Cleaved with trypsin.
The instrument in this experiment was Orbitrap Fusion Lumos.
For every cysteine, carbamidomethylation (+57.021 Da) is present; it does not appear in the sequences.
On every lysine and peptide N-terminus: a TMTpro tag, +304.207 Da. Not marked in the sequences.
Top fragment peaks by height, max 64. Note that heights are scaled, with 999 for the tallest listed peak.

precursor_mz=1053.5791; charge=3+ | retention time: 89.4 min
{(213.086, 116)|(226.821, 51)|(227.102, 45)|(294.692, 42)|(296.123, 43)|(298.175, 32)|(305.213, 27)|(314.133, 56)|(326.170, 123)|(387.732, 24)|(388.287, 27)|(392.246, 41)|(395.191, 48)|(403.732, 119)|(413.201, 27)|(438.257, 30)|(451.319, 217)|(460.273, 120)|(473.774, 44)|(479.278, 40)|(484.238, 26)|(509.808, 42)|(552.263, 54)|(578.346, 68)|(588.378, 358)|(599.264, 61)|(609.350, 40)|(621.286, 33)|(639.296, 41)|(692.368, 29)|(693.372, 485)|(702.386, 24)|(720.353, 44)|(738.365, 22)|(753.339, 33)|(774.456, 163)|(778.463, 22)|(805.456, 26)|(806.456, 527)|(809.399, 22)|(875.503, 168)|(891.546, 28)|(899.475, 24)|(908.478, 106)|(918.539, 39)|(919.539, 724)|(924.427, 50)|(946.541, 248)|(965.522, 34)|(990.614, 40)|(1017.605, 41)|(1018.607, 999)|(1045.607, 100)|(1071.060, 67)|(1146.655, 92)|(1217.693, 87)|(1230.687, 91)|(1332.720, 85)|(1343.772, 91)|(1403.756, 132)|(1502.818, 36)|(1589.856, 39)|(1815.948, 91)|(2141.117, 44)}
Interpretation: SSVDILVPDLPESVADATVATWHK - confident
PTMs: only the fixed ones
Calculated monoisotopic mass: 3157.7156 Da
Mass error: -0.0 ppm
Share of listed intensity explained: 88%
Cleavages seen: 21 of 23
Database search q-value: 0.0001
Measured neutral mass: 3157.715 Da
Peak identities:
213.09  internal PD
227.10  internal PE
294.69  y2 2+
296.12  internal PES-H2O
305.21  tag ion
314.13  internal PES
326.17  internal PDL
387.73  y3 2+
392.25  b1
413.20  internal PESV
438.26  y4 2+
451.32  y1
473.77  y5 2+
479.28  b2
484.24  internal PESVA
552.26  internal PDLPE
578.35  b3
588.38  y2
599.26  internal PESVAD
609.35  y8 2+
639.30  internal PDLPES
693.37  b4
702.39  y10 2+
774.46  y3
778.46  a5
806.46  b5
875.50  y4
891.55  a6
899.48  y14-H2O 2+
908.48  y14 2+
919.54  b6
946.54  y5
990.61  a7
1018.61  b7
1045.61  y6
1071.06  y17 2+
1146.66  y7
1217.69  y8
1230.69  b9
1332.72  y9
1343.77  b10
1403.76  y10
1502.82  y11
1589.86  y12
1815.95  y14
2141.12  y17